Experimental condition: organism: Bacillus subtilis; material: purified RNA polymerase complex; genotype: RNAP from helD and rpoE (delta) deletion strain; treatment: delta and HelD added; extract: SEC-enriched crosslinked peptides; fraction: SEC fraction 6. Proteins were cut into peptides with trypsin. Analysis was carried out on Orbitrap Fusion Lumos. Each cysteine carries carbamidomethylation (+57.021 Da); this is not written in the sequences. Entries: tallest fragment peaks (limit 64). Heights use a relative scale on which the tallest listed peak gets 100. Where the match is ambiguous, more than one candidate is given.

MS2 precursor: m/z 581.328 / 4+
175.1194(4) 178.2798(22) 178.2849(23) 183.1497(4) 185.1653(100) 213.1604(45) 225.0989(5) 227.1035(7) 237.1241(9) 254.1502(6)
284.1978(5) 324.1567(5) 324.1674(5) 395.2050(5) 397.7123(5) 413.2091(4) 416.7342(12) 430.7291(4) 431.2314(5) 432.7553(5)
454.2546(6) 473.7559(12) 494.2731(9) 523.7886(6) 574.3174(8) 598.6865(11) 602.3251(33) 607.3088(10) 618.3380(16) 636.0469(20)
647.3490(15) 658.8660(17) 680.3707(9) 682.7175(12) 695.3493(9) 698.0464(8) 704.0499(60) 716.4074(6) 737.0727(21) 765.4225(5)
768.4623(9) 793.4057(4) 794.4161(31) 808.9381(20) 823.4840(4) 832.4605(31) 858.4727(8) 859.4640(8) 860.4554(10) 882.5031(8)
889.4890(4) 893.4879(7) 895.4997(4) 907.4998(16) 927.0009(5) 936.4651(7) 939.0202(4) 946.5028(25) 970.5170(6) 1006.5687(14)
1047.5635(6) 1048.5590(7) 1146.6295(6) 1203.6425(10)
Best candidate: IVAVSHVSNVLGTVNPIKEM[Oxidation]AK (confidence 99%)
Modifications: oxidation on M20
Theoretical neutral mass: 2321.2777 Da
Cleavages seen: 14 of 21
Precursor neutral mass: 2321.283 Da
Peak labels:
185.1653,a2
213.1604,b2
225.0989,internal SH
284.1978,b3
324.1674,internal VSH
395.2050,internal AVSH
416.7342,y7(2+)
454.2546,b9(2+)
473.7559,y8(2+)
602.3251,y11(2+)
618.3380,y17(3+)
647.3490,y18(3+)
658.8660,y12(2+)
680.3707,y19(3+)
704.0499,y20(3+)
737.0727,y21(3+)
765.4225,y14(2+)
768.4623,y7-CH4SO
808.9381,y15(2+)
832.4605,y7
858.4727,y16(2+)
882.5031,y8-CH4SO
889.4890,b9-H2O
907.4998,b9
927.0009,y17(2+)
946.5028,y8
970.5170,y18(2+)
1006.5687,b10
1146.6295,y10
1203.6425,y11